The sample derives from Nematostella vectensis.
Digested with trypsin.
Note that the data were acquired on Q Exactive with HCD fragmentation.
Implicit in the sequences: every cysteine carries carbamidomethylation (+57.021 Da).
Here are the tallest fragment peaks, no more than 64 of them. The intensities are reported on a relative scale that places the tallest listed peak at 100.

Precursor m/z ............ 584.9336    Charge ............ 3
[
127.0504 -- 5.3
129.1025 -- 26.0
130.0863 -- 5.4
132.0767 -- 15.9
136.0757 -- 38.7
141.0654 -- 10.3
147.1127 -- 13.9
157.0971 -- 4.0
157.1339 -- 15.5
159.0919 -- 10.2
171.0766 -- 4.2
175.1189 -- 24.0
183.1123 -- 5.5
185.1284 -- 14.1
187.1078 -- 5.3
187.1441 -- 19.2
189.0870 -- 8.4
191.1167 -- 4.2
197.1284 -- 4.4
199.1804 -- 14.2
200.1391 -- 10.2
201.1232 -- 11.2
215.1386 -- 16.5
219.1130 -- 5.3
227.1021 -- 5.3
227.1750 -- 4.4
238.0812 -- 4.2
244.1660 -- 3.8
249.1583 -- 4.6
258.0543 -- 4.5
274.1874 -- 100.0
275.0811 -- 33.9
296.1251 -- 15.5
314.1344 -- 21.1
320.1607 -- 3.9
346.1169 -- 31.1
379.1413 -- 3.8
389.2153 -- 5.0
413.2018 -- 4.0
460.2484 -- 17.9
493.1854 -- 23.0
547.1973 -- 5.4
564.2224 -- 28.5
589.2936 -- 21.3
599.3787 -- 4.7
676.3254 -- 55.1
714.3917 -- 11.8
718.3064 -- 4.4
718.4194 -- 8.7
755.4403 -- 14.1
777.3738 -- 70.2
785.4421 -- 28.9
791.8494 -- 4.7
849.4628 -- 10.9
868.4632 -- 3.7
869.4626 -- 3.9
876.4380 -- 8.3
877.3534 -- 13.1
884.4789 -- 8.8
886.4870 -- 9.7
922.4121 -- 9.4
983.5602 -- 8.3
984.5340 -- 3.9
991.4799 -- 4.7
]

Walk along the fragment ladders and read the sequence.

Neutral precursor mass: 1751.779 Da, from m/z 584.9336 at charge 3+.

For the y series, read from the C-terminus and start from water plus a proton (19.018):
y1 175.1189: +156.1011 = R
y2 274.1874: +99.0685 = V
y3 389.2153: +115.0279 = D
y4 460.2484: +71.0331 = A
y5 589.2936: +129.0452 = E
y6 676.3254: +87.0318 = S
y7 777.3738: +101.0484 = T
y8 876.4380: +99.0642 = V
Last y ion to whole peptide (MH+): 876.35 = an unassigned stretch

b fragments, read from the N-terminus, starting with one proton (1.007):
b2 275.0811: +274.0738 = possibly C(+57.02) + N
b3 346.1169: +71.0358 = A
b4 493.1854: +147.0685 = F
b5 564.2224: +71.0370 = A
b(n) 877.3534: +313.1310 = an unassigned stretch

Together the steps give <274.0738>AFA<313.1310>VTSEADVR, with each open stretch written as its mass.

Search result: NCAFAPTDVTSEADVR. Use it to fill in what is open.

- NC(cam): calculated 274.074, observed 274.0738
- PTD: calculated 313.127, observed 313.1310
The whole peptide comes to 1751.778 Da, against 1751.779 measured.

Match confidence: confident
Fragment matches:
* 171.08 = int. TS-H2O
* 175.12 = y1
* 183.11 = int. VT-H2O
* 189.09 = int. TS
* 191.12 = int. AF-CO
* 201.12 = int. VT
* 219.11 = int. AF
* 258.05 = b2-NH3
* 274.19 = y2
* 275.08 = b2
* 296.13 = int. PTD-H2O
* 314.13 = int. PTD
* 346.12 = b3
* 379.14 = int. CAF
* 389.22 = y3
* 413.20 = int. PTDV
* 460.25 = y4
* 493.19 = b4
* 547.20 = b5-NH3
* 564.22 = b5
* 589.29 = y5
* 676.33 = y6
* 777.37 = y7
* 876.44 = y8
* 877.35 = b8